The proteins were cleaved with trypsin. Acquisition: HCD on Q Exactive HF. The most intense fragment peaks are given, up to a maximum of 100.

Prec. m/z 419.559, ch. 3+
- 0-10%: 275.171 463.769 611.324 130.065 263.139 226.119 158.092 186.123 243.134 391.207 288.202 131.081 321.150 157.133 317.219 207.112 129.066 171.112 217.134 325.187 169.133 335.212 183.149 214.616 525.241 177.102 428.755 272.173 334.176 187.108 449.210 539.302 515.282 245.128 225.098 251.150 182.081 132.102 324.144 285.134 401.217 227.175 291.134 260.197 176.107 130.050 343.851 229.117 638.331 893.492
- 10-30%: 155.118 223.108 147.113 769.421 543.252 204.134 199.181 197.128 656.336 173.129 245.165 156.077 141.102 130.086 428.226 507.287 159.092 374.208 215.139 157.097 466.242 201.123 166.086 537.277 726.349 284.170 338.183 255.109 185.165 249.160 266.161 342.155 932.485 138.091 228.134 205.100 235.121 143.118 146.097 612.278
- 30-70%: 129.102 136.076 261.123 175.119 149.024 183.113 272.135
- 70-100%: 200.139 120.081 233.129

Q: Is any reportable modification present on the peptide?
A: None to report.

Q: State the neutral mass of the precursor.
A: It is 1255.655 Da, since (m/z − 1.00728) × 3 gives that value.

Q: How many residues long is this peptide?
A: It has 11 residues.

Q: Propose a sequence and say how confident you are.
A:
1. NLPYLIDGSHK (prob. 0.99)

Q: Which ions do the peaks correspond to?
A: 147.113 -> y1; 284.170 -> y2; 428.226 -> y4; 214.616 -> y4²⁺; 543.252 -> y5; 656.336 -> y6; 769.421 -> y7; 932.485 -> y8; 343.851 -> y9³⁺; 228.134 -> b2; 325.187 -> b3; 129.102 -> y1-H2O; 130.086 -> y1-NH3; 266.161 -> y2-H2O; 177.102 -> y3-H2O²⁺; 525.241 -> y5-H2O; 638.331 -> y6-H2O; 200.139 -> a2; 374.208 -> internal-LPY; 136.076 -> imm. Y